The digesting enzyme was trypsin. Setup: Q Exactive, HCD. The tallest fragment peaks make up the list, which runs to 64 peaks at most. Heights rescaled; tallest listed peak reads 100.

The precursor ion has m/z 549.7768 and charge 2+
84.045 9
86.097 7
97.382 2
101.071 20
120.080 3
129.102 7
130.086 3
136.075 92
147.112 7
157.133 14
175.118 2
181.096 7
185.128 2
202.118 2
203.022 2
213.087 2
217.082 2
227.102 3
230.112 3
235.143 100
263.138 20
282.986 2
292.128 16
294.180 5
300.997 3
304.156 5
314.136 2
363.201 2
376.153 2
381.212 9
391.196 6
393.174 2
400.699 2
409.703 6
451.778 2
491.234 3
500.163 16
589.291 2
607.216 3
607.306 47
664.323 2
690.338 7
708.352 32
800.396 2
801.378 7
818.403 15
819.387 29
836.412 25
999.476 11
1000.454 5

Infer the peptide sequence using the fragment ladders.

A neutral mass of 1097.539 Da follows from the precursor at m/z 549.7768 with charge 2+.

y series, C-terminal end first, starting from the mass of water plus a proton (19.018):
y1 147.112: +128.094 = K
y2 294.180: +147.068 = F
y3 381.212: +87.032 = S
y5 607.306: +226.094 = possibly E + P
y6 708.352: +101.046 = T
y7 836.412: +128.060 = Q
y8 999.476: +163.064 = Y
Last y ion to MH+: 99.07 = V

Starting from a proton (1.007), the b series reads from the N-terminus:
b2 263.138: +262.131 = possibly V + Y
b3 391.196: +128.058 = Q
b5 589.291: +198.095 = possibly P + T

Joining the ladders at b 589.291 and y 607.306: 97.04 = P
Joining the ladders at b 589.291 and y 381.212: 129.05 = E

The peptide that matches is VYQTPESFK, with a calculated mass of 1097.539 Da.

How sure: firm, 99%
Peak assignments: imm. E-H2O at 84.045, imm. Q at 101.071, imm. F at 120.080, y1-H2O+ at 129.102, y1-NH3+ at 130.086, imm. Y at 136.075, y1+ at 147.112, QT-CO internal at 202.118, ES internal at 217.082, PE internal at 227.102, QT internal at 230.112, a2+ at 235.143, b2+ at 263.138, YQ internal at 292.128, y2+ at 294.180, y5++ at 304.156, PES internal at 314.136, a3+ at 363.201, y3+ at 381.212, b3+ at 391.196, YQT internal at 393.174, y7-H2O++ at 409.703, y8-H2O++ at 491.234, b5+ at 589.291, y5+ at 607.306, y6-H2O+ at 690.338, y6+ at 708.352, y7-H2O+ at 818.403, y7-NH3+ at 819.387, y7+ at 836.412, y8+ at 999.476